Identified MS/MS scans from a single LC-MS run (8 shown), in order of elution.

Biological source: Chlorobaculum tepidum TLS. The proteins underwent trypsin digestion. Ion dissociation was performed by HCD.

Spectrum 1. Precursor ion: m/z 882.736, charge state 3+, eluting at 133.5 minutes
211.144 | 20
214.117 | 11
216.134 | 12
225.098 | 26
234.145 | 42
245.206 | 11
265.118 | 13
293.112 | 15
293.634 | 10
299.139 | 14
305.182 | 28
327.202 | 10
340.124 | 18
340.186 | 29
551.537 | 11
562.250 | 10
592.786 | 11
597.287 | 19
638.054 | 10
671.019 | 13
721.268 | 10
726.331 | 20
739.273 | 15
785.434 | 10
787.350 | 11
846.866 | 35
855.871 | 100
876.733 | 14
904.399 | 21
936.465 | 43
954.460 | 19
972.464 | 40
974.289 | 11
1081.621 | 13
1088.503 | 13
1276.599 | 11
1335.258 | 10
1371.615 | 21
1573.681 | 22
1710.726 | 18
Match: HSDFHDLRDITEEDPLEYEASK (0.90)
Chemical formula: C114H168N30O43
Calculated mass: 2645.1882 Da
Backbone bonds with an ion: 10 of 21
From protein: Succinate--CoA ligase [ADP-forming] subunit beta (sucC, Q8KFE7)
Annotation:
211.144 | 20 = int. PL
214.117 | 11 = unassigned
216.134 | 12 = y2-H2O
225.098 | 26 = b2
234.145 | 42 = y2
245.206 | 11 = unassigned
265.118 | 13 = int. EY-CO
293.112 | 15 = int. EY
293.634 | 10 = unassigned
299.139 | 14 = unassigned
305.182 | 28 = y3
327.202 | 10 = unassigned
340.124 | 18 = b3
340.186 | 29 = int. PLE
551.537 | 11 = unassigned
562.250 | 10 = b9²⁺
592.786 | 11 = unassigned
597.287 | 19 = y5
638.054 | 10 = unassigned
671.019 | 13 = unassigned
721.268 | 10 = b6-H2O
726.331 | 20 = y6
739.273 | 15 = b6
785.434 | 10 = unassigned
787.350 | 11 = unassigned
846.866 | 35 = b14-H2O²⁺
855.871 | 100 = b14²⁺
876.733 | 14 = precursor-H2O³⁺
904.399 | 21 = b15²⁺
936.465 | 43 = y8
954.460 | 19 = y16²⁺
972.464 | 40 = unassigned
974.289 | 11 = unassigned
1081.621 | 13 = unassigned
1088.503 | 13 = unassigned
1276.599 | 11 = unassigned
1335.258 | 10 = unassigned
1371.615 | 21 = unassigned
1573.681 | 22 = unassigned
1710.726 | 18 = b14

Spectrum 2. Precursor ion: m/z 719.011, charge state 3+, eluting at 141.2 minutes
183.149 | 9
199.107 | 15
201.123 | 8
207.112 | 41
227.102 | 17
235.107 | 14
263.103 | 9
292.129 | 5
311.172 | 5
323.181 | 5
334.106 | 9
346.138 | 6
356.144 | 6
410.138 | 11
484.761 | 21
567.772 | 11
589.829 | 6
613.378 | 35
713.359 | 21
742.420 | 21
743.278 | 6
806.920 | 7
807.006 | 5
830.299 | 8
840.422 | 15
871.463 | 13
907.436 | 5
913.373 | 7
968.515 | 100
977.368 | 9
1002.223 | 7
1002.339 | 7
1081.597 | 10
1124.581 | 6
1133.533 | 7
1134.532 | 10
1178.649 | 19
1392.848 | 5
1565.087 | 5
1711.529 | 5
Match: SFGEM[Oxidation]FDFPLPEEPNVRK (0.99)
Chemical formula: C98H143N23O30S
Calculated mass: 2154.0092 Da
Backbone bonds with an ion: 9 of 17
From protein: Serine protease (CT1447, Q8KCH4)
Annotation:
183.149 | 9 = unassigned
199.107 | 15 = int. PE-CO
201.123 | 8 = unassigned
207.112 | 41 = a2
227.102 | 17 = int. PE
235.107 | 14 = b2
263.103 | 9 = int. FD
292.129 | 5 = b3
311.172 | 5 = int. PNV
323.181 | 5 = unassigned
334.106 | 9 = int. GEM[Oxidation]
346.138 | 6 = unassigned
356.144 | 6 = int. PEE
410.138 | 11 = int. M[Oxidation]FD
484.761 | 21 = y8²⁺
567.772 | 11 = unassigned
589.829 | 6 = y10²⁺
613.378 | 35 = y5
713.359 | 21 = unassigned
742.420 | 21 = y6
743.278 | 6 = unassigned
806.920 | 7 = unassigned
807.006 | 5 = unassigned
830.299 | 8 = b7
840.422 | 15 = unassigned
871.463 | 13 = y7
907.436 | 5 = unassigned
913.373 | 7 = b8-CH4SO
968.515 | 100 = y8
977.368 | 9 = b8
1002.223 | 7 = unassigned
1002.339 | 7 = unassigned
1081.597 | 10 = y9
1124.581 | 6 = unassigned
1133.533 | 7 = unassigned
1134.532 | 10 = unassigned
1178.649 | 19 = y10
1392.848 | 5 = unassigned
1565.087 | 5 = unassigned
1711.529 | 5 = unassigned

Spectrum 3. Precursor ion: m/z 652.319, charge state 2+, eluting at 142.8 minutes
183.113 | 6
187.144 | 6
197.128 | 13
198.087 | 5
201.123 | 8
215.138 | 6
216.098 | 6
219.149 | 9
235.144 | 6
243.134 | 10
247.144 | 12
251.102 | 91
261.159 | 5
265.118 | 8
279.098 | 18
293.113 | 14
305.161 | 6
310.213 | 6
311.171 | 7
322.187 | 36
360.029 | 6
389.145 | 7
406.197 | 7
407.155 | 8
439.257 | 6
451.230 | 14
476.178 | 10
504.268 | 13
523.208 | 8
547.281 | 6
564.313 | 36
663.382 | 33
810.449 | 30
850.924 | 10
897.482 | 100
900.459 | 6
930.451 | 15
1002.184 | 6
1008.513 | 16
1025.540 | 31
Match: DYQSFVLEFR (0.99)
Chemical formula: C61H86N14O18
Calculated mass: 1302.6245 Da
Backbone bonds with an ion: 7 of 9
From protein: Oxidoreductase, short-chain dehydrogenase/reductase family (CT1774, Q8KBL2)
Annotation:
183.113 | 6 = unassigned
187.144 | 6 = unassigned
197.128 | 13 = unassigned
198.087 | 5 = int. QS-H2O
201.123 | 8 = unassigned
215.138 | 6 = int. LE-CO
216.098 | 6 = int. QS
219.149 | 9 = int. FV-CO
235.144 | 6 = unassigned
243.134 | 10 = int. LE
247.144 | 12 = int. FV
251.102 | 91 = a2
261.159 | 5 = unassigned
265.118 | 8 = unassigned
279.098 | 18 = b2
293.113 | 14 = unassigned
305.161 | 6 = y2-NH3
310.213 | 6 = unassigned
311.171 | 7 = unassigned
322.187 | 36 = y2
360.029 | 6 = unassigned
389.145 | 7 = b3-H2O
406.197 | 7 = unassigned
407.155 | 8 = b3
439.257 | 6 = unassigned
451.230 | 14 = y3
476.178 | 10 = b4-H2O
504.268 | 13 = y8-H2O²⁺
523.208 | 8 = unassigned
547.281 | 6 = y4-NH3
564.313 | 36 = y4
663.382 | 33 = y5
810.449 | 30 = y6
850.924 | 10 = unassigned
897.482 | 100 = y7
900.459 | 6 = unassigned
930.451 | 15 = unassigned
1002.184 | 6 = unassigned
1008.513 | 16 = y8-NH3
1025.540 | 31 = y8

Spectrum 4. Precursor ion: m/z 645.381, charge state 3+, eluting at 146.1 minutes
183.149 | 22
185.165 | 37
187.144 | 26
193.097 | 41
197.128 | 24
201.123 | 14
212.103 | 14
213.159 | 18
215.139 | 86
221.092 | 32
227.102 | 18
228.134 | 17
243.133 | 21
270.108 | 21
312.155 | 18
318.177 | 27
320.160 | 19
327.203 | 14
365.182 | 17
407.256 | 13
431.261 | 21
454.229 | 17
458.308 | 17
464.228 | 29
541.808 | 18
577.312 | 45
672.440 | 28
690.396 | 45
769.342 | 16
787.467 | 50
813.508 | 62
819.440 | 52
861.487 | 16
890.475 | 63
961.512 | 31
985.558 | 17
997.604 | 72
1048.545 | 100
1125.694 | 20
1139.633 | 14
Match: VINMHTIKPIDTLAIVR (0.90)
Chemical formula: C87H152N24O23S
Calculated mass: 1933.1183 Da
Backbone bonds with an ion: 7 of 16
From protein: Transketolase, C-terminal subunit (CT0804, Q8KE86)
Annotation:
183.149 | 22 = unassigned
185.165 | 37 = a2
187.144 | 26 = unassigned
193.097 | 41 = unassigned
197.128 | 24 = unassigned
201.123 | 14 = unassigned
212.103 | 14 = unassigned
213.159 | 18 = b2
215.139 | 86 = unassigned
221.092 | 32 = unassigned
227.102 | 18 = unassigned
228.134 | 17 = unassigned
243.133 | 21 = unassigned
270.108 | 21 = unassigned
312.155 | 18 = unassigned
318.177 | 27 = unassigned
320.160 | 19 = unassigned
327.203 | 14 = b3
365.182 | 17 = unassigned
407.256 | 13 = unassigned
431.261 | 21 = unassigned
454.229 | 17 = unassigned
458.308 | 17 = y4
464.228 | 29 = unassigned
541.808 | 18 = unassigned
577.312 | 45 = unassigned
672.440 | 28 = y6
690.396 | 45 = unassigned
769.342 | 16 = unassigned
787.467 | 50 = y7
813.508 | 62 = unassigned
819.440 | 52 = unassigned
861.487 | 16 = y15²⁺
890.475 | 63 = unassigned
961.512 | 31 = unassigned
985.558 | 17 = unassigned
997.604 | 72 = y9
1048.545 | 100 = unassigned
1125.694 | 20 = y10
1139.633 | 14 = unassigned

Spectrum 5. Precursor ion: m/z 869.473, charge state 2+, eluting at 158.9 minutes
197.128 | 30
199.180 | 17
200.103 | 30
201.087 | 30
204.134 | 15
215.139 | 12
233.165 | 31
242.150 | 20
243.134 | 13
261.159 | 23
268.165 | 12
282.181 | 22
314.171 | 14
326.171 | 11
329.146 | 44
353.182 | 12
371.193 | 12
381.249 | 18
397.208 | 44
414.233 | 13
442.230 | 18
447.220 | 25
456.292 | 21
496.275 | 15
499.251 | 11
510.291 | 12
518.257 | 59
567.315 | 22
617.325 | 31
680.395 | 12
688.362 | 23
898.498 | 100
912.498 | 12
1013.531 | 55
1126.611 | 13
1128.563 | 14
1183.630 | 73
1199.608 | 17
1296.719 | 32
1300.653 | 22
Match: GAAELLGIDPLAVANEGK (0.99)
Chemical formula: C76H128N20O26
Calculated mass: 1736.9309 Da
Backbone bonds with an ion: 12 of 17
From protein: Hydrogenase expression/formation protein HypE (hypE, Q8KBJ5)
Annotation:
197.128 | 30 = unassigned
199.180 | 17 = unassigned
200.103 | 30 = b3
201.087 | 30 = int. AE
204.134 | 15 = y2
215.139 | 12 = int. EL-CO
233.165 | 31 = unassigned
242.150 | 20 = int. AVA
243.134 | 13 = int. EL
261.159 | 23 = unassigned
268.165 | 12 = unassigned
282.181 | 22 = int. PLA
314.171 | 14 = int. AEL
326.171 | 11 = int. IDP
329.146 | 44 = b4
353.182 | 12 = unassigned
371.193 | 12 = unassigned
381.249 | 18 = int. PLAV
397.208 | 44 = int. DPLA
414.233 | 13 = a5
442.230 | 18 = b5
447.220 | 25 = y4
456.292 | 21 = unassigned
496.275 | 15 = unassigned
499.251 | 11 = unassigned
510.291 | 12 = unassigned
518.257 | 59 = y5
567.315 | 22 = unassigned
617.325 | 31 = y6
680.395 | 12 = unassigned
688.362 | 23 = y7
898.498 | 100 = y9
912.498 | 12 = unassigned
1013.531 | 55 = y10
1126.611 | 13 = y11
1128.563 | 14 = unassigned
1183.630 | 73 = y12
1199.608 | 17 = unassigned
1296.719 | 32 = y13
1300.653 | 22 = unassigned

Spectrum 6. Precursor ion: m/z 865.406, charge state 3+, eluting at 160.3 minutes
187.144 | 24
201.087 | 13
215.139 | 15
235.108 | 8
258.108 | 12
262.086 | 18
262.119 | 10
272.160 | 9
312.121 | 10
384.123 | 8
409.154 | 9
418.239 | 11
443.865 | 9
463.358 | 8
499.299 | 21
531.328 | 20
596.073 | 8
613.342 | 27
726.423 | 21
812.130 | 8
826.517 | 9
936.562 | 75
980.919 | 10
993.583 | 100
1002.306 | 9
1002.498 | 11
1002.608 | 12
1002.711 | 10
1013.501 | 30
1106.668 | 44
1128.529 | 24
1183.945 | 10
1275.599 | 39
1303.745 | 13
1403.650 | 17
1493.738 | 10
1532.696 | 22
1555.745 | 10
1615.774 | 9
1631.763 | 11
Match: FSQEAETGLVEQFDGYFDLKDR (0.90)
Chemical formula: C116H168N28O40
Calculated mass: 2593.1973 Da
Backbone bonds with an ion: 9 of 21
From protein: Glycosyl hydrolase, family 65 (CT0838, Q8KE52)
Annotation:
187.144 | 24 = unassigned
201.087 | 13 = unassigned
215.139 | 15 = unassigned
235.108 | 8 = b2
258.108 | 12 = unassigned
262.086 | 18 = unassigned
262.119 | 10 = unassigned
272.160 | 9 = int. TGL
312.121 | 10 = unassigned
384.123 | 8 = unassigned
409.154 | 9 = unassigned
418.239 | 11 = y3
443.865 | 9 = unassigned
463.358 | 8 = unassigned
499.299 | 21 = unassigned
531.328 | 20 = y4
596.073 | 8 = unassigned
613.342 | 27 = unassigned
726.423 | 21 = unassigned
812.130 | 8 = unassigned
826.517 | 9 = unassigned
936.562 | 75 = unassigned
980.919 | 10 = unassigned
993.583 | 100 = unassigned
1002.306 | 9 = unassigned
1002.498 | 11 = unassigned
1002.608 | 12 = unassigned
1002.711 | 10 = unassigned
1013.501 | 30 = y8
1106.668 | 44 = unassigned
1128.529 | 24 = y9
1183.945 | 10 = unassigned
1275.599 | 39 = y10
1303.745 | 13 = unassigned
1403.650 | 17 = y11
1493.738 | 10 = unassigned
1532.696 | 22 = y12
1555.745 | 10 = unassigned
1615.774 | 9 = unassigned
1631.763 | 11 = y13
Apparently also in the isolation window: TIFNM[Oxidation]LGPIINPAGVR (2+, m/z 864.98): b2 215.139, y5 499.299, y6 613.342, y7 726.423, y9 936.562, y10 993.583, y11 1106.668

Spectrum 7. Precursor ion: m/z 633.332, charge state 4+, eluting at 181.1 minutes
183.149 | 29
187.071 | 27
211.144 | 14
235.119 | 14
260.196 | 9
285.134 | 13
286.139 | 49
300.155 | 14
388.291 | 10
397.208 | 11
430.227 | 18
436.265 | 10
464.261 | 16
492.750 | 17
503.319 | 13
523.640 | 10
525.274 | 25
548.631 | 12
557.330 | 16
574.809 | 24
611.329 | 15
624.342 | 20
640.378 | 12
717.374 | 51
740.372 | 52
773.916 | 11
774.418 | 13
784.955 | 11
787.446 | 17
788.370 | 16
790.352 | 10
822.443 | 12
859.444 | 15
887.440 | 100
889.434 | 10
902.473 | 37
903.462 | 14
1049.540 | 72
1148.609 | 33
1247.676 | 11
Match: VNIHFEFPLGEVVFDFHDKLK (0.99)
Chemical formula: C122H176N28O31
Calculated mass: 2529.3056 Da
Backbone bonds with an ion: 15 of 20
From protein: Elongation factor 4 (lepA, Q8KCH0)
Annotation:
183.149 | 29 = int. PL-CO
187.071 | 27 = int. GE
211.144 | 14 = int. PL
235.119 | 14 = unassigned
260.196 | 9 = y2
285.134 | 13 = int. HF
286.139 | 49 = int. GEV
300.155 | 14 = int. LGE
388.291 | 10 = y3
397.208 | 11 = int. PLGE
430.227 | 18 = unassigned
436.265 | 10 = a4
464.261 | 16 = b4
492.750 | 17 = b8²⁺
503.319 | 13 = y4
523.640 | 10 = unassigned
525.274 | 25 = y8²⁺
548.631 | 12 = y14³⁺
557.330 | 16 = unassigned
574.809 | 24 = y9²⁺
611.329 | 15 = b5
624.342 | 20 = y10²⁺
640.378 | 12 = y5
717.374 | 51 = y12²⁺
740.372 | 52 = b6
773.916 | 11 = y13²⁺
774.418 | 13 = y13²⁺+i
784.955 | 11 = unassigned
787.446 | 17 = y6
788.370 | 16 = unassigned
790.352 | 10 = unassigned
822.443 | 12 = y14²⁺
859.444 | 15 = a7
887.440 | 100 = b7
889.434 | 10 = unassigned
902.473 | 37 = y7
903.462 | 14 = unassigned
1049.540 | 72 = y8
1148.609 | 33 = y9
1247.676 | 11 = y10

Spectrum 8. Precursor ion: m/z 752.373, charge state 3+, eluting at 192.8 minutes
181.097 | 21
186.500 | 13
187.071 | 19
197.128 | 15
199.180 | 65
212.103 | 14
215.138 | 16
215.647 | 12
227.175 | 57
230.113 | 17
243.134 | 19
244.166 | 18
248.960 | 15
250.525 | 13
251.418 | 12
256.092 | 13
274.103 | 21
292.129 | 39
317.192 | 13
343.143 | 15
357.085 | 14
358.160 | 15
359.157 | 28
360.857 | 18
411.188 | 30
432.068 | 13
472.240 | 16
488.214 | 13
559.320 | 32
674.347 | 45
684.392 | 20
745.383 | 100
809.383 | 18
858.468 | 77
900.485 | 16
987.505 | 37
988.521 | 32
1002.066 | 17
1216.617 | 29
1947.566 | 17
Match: YQFGALEMVTQEIADELAAR (0.90)
Chemical formula: C99H155N25O33S
Calculated mass: 2254.0940 Da
Backbone bonds with an ion: 9 of 19
From protein: Protein BatD (CT0061, Q8KGA7)
Annotation:
181.097 | 21 = unassigned
186.500 | 13 = unassigned
187.071 | 19 = unassigned
197.128 | 15 = unassigned
199.180 | 65 = unassigned
212.103 | 14 = unassigned
215.138 | 16 = unassigned
215.647 | 12 = unassigned
227.175 | 57 = unassigned
230.113 | 17 = unassigned
243.134 | 19 = unassigned
244.166 | 18 = unassigned
248.960 | 15 = unassigned
250.525 | 13 = unassigned
251.418 | 12 = unassigned
256.092 | 13 = unassigned
274.103 | 21 = unassigned
292.129 | 39 = b2
317.192 | 13 = y3
343.143 | 15 = unassigned
357.085 | 14 = unassigned
358.160 | 15 = int. DEL
359.157 | 28 = int. TQE
360.857 | 18 = unassigned
411.188 | 30 = unassigned
432.068 | 13 = unassigned
472.240 | 16 = int. TQEI
488.214 | 13 = unassigned
559.320 | 32 = y5
674.347 | 45 = y6
684.392 | 20 = unassigned
745.383 | 100 = y7
809.383 | 18 = b7
858.468 | 77 = y8
900.485 | 16 = unassigned
987.505 | 37 = y9
988.521 | 32 = unassigned
1002.066 | 17 = unassigned
1216.617 | 29 = y11
1947.566 | 17 = unassigned